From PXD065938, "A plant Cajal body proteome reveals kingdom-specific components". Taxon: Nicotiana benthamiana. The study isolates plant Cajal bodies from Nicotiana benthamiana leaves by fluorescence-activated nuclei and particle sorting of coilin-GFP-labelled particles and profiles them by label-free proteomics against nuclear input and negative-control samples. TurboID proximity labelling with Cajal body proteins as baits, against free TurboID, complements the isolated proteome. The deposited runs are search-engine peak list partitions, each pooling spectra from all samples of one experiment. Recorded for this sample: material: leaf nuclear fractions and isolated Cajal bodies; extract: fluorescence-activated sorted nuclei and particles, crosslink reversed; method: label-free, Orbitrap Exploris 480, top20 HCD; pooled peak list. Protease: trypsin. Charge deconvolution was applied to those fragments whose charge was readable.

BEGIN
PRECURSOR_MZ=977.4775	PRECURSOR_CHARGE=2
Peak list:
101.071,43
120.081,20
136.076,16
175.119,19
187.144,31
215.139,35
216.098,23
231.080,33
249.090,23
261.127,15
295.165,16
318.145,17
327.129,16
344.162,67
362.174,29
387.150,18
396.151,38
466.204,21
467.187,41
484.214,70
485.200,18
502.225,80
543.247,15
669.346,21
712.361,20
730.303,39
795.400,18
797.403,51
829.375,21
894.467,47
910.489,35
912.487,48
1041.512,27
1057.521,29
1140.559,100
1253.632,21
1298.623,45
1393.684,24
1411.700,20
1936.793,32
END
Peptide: QSQSAPLTVEEQIM(ox)TIY
Chance of being right: 99%
PTMs: oxidation on M14 | Calculated monoisotopic mass: 1952.9401 Da | Matched intensity: 59% | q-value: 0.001 | Stretches of unproven order: Q1-S2, Q3-A5, P6-L7, T8-E10, E11-Q12, M14-T15, I16-Y17
Peak labels: 101.07 (a1); 136.08 (Y immonium); 187.14 (int. LT-CO); 215.14 (int. LT); 216.10 (b2); 231.08 (int. M(ox)T-H2O); 249.09 (int. M(ox)T); 261.13 (int. IM(ox)); 295.17 (y2); 327.13 (b3-NH3); 344.16 (int. IM(ox)T-H2O); 362.17 (int. IM(ox)T); 387.15 (int. EEQ); 484.21 (b5-H2O); 485.20 (b5-NH3); 502.23 (b5); 543.25 (y4); 669.35 (int. PLTVEE); 712.36 (b7); 795.40 (b8-H2O); 894.47 (b9-H2O); 1041.51 (b10); 1298.62 (b12); 1393.68 (b13-H2O); 1411.70 (b13)